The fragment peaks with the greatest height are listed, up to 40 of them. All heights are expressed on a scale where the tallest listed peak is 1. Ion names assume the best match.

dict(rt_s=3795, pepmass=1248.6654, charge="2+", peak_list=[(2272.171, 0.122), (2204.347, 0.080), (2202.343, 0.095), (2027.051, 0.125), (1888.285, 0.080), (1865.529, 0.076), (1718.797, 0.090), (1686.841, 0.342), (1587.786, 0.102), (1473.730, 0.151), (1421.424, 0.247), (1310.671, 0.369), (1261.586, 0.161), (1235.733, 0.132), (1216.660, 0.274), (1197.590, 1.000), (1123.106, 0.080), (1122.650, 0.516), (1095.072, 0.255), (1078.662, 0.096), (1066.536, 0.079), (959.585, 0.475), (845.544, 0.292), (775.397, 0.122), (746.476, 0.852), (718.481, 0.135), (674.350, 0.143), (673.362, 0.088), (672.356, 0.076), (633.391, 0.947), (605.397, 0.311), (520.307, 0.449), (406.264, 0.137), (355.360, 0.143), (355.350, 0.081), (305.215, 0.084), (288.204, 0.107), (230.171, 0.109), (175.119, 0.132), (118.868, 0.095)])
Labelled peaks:
175.119: y1 +R
288.204: y2 +L
674.350: y5 +QEE
775.397: y6 +T
1261.586: y10
406.264: b1 +(tmtpro)-T
520.307: b2 +N
633.391: b3 +L
746.476: b4 +I
845.544: b5 +V
959.585: b6 +N
1122.650: b7 +Y
1235.733: b8 +L
1197.590: y10-64
1310.671: y11-64
1473.730: y12-64
1587.786: y13-64
1686.841: y14-64
2027.051: y17-64
605.397: a3
718.481: a4
1216.660: parent-64^2
305.215: tag ion
Candidate peptides:
#1 (tmtpro)-TNLIVNYLPQNM(ox)TQEELR (confidence 0.99)
Elemental formula: C102[13C]7H179N27[15N]2O35S
Theoretical neutral mass: 2495.3015 Da
Precursor error: +5.9 ppm
Share of listed intensity explained: 80%
Cleavages seen: 12 of 17
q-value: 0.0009
Observed mass: 2495.316 Da

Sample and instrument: Organism of origin: Mus musculus. The sample: run type: fraction series; material: white adipose tissue; fraction: basic pH reverse phase fraction 40. enzyme=trypsin. Fragment spectra were generated by HCD and measured on Q Exactive HF.